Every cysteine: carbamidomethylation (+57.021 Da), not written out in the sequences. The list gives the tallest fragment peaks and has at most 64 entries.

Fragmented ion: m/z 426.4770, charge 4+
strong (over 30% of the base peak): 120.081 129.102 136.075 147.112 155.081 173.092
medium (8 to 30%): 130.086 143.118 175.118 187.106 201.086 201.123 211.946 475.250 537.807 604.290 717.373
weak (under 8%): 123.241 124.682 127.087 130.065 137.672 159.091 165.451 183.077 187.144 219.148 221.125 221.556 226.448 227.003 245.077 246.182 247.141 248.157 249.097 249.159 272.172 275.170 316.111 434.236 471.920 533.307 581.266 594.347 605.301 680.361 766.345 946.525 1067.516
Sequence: AEAEDIKTKLEAEGAK
Conf.: 0.99
Modified residues: none
Calculated monoisotopic mass: 1701.8785 Da
Precursor mass error: +0.2 ppm
Intensity explained: 50%
Bond coverage: 9 of 15
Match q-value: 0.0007
Ion assignments:
y1-H2O 129.102
y1-NH3 130.086
y1 147.112
a2 173.092
b2-H2O 183.077
b2 201.086
y2-NH3 201.123
y3 275.170
int(AED) 316.111
y5 475.250
y10++ 537.807
y11++ 594.347
y6 604.290
y7 717.373
y9 946.525

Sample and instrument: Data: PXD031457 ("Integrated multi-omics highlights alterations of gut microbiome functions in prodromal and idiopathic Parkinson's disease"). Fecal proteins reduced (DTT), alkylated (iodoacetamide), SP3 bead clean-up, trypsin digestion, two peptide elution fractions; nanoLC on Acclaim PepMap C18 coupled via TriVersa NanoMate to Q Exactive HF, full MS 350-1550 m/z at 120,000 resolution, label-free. Sample conditions: organism: human gut metagenome; material: feces. Proteins were proteolysed with trypsin. Instrument: Q Exactive HF.